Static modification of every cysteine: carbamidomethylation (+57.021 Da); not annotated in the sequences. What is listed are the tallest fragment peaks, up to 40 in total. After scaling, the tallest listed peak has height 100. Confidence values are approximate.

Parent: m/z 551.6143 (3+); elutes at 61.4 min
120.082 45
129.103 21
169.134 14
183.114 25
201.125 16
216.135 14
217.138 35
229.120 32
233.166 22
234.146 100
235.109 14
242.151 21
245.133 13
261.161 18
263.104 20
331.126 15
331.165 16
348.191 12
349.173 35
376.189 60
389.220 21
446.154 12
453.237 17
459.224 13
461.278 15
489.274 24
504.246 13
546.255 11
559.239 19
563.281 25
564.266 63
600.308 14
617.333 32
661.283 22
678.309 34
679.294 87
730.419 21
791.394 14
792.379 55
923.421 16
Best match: LDFLQLMIDSQ[+0.9840]NSK
Certainty: more likely than not
Alternatives: LDFLQLMIDSQN[+0.9840]SK, less likely
From protein: Cytochrome P450 3A5 (CYP3A5, P20815) | Residues: 269-282 | Organism: Homo sapiens
Assigned peaks (first sequence): 234.146 [y2]; 679.294 [y6]; 564.266 [y5]; 376.189 [b3]; 792.379 [y7]; 120.082 [immonium F]; 217.138 [LM-CO internal]; 617.333 [b5]; 229.120 [b2]; 489.274 [b4]; 661.283 [y6-H2O]; 233.166 [FL-CO internal]; 389.220 [FLQ internal]; 242.151 [LQ internal]; 129.103 [y1-H2O]; 730.419 [b6]; 263.104 [DF internal]; 261.161 [FL internal]; 201.125 [a2]; 331.165 [y3-NH3]; 923.421 [y8]; 331.126 [SQ[+0.9840]N internal]; 461.278 [a4]; 600.308 [b5-NH3]; 216.135 [y2-H2O]; 235.109 [DF-CO internal]; 459.224 [y4-H2O]; 245.133 [LM internal]; 504.246 [DFLQ internal]; 446.154 [DSQ[+0.9840]N internal]; 348.191 [y3]; 546.255 [y5-H2O]

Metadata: Derived from Homo sapiens. The digest was prepared with trypsin. Note that fragmentation was by HCD.